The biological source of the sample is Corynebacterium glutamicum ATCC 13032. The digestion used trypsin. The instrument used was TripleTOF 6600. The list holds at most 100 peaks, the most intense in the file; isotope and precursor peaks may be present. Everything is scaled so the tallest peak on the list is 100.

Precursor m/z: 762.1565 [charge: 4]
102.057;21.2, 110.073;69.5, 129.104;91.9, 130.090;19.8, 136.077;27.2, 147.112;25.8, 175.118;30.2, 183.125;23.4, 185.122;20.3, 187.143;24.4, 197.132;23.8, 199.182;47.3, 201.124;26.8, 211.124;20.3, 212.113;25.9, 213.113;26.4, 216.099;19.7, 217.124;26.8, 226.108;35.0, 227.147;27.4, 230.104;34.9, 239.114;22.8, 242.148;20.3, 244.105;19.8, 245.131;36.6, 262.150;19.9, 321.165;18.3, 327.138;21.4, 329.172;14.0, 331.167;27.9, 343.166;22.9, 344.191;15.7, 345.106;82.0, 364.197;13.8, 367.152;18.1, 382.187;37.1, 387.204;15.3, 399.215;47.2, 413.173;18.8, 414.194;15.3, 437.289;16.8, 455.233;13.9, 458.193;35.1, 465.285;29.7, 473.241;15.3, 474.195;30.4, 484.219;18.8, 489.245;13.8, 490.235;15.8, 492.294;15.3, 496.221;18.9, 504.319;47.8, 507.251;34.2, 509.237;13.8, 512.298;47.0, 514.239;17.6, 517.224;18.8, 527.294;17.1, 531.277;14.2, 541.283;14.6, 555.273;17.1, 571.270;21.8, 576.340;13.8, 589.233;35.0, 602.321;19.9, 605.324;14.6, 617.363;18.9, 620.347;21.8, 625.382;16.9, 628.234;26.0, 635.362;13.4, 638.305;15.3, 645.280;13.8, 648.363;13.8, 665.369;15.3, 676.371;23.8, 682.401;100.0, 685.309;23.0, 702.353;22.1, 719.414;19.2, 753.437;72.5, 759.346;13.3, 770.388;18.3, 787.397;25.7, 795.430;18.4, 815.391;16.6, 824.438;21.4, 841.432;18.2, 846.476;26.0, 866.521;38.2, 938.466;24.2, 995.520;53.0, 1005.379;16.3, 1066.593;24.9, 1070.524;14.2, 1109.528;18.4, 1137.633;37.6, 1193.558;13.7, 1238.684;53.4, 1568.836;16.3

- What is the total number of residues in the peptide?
  28 residues.

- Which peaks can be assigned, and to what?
  y(1)+ +R 175.118, y(2)+ +S 262.150, y(3)+ +H 399.215, y(4)+ +I 512.298, y(5)+ +L 625.382, y(6)+ +G 682.401, y(7)+ +A 753.437, y(8)+ +L 866.521, y(10)+ +AE 1066.593, y(11)+ +A 1137.633, y(12)+ +T 1238.684, b(2)+ +TN 216.099, b(3)+ +K 344.191, b(4)+ +Y 507.251, b(5)+ +L 620.347, b(6)+ +V 719.414, y(3)-NH3+ 382.187, y(6)-NH3+ 665.369, b(4)-H2O+ 489.245, b(4)-NH3+ 490.235, b(4)-H2O++ 245.131, b(5)-H2O+ 602.321, int. LAG 242.148, int. KYLV 504.319, Imm-H 110.073, Imm-Y 136.077

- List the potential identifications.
  TNKYLVEGSENELTTKTAAELAGLIHSR (strong, 90%)

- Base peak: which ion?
  It is y(6)+ at m/z 682.401: the last 6 residues (GLIHSR), charge 1+.

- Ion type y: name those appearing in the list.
  y1, y2, y3, y4, y5, y6, y7, y8, y10, y11 and y12.